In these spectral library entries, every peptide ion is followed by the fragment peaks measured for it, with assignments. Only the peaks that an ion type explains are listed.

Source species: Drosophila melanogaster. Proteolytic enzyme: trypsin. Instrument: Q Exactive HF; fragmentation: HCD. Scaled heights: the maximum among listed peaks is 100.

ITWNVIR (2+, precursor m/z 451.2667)
72.082 | 14.1 = imm(V)
74.061 | 3.7 = imm(T)
86.097 | 100.0 = imm(L/I)
159.092 | 14.1 = imm(W)
175.119 | 14.2 = y_1
187.144 | 22.1 = a_2
215.139 | 7.8 = b_2
288.203 | 5.0 = y_2
335.688 | 3.7 = y_5-NH3²⁺
387.271 | 5.1 = y_3
501.315 | 17.5 = y_4
687.394 | 27.0 = y_5
788.439 | 9.5 = y_6
How sure: 99%

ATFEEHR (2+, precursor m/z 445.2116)
74.061 | 17.5 = imm(T)
84.045 | 15.4 = imm(E-H2O)
102.055 | 12.8 = imm(E)
120.081 | 100.0 = imm(F)
145.097 | 53.1 = a_2
173.092 | 36.2 = b_2
175.119 | 58.7 = y_1
302.150 | 12.7 = b_3-H2O
312.178 | 50.9 = y_2
359.168 | 44.0 = y_5²⁺
409.693 | 20.1 = y_6²⁺
441.221 | 40.5 = y_3
570.263 | 68.1 = y_4
717.332 | 44.2 = y_5
How sure: 99%

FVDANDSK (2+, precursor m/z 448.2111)
72.082 | 32.5 = imm(V)
84.081 | 13.1 = imm(K-NH3)
120.081 | 100.0 = imm(F)
129.103 | 14.9 = y_1-H2O
130.087 | 5.1 = y_1-NH3
147.113 | 16.7 = y_1
219.149 | 61.4 = a_2
234.145 | 24.8 = y_2
247.144 | 8.4 = b_2
349.176 | 4.8 = y_3
463.217 | 2.9 = y_4
534.254 | 8.7 = y_5
649.279 | 25.5 = y_6
How sure: 99%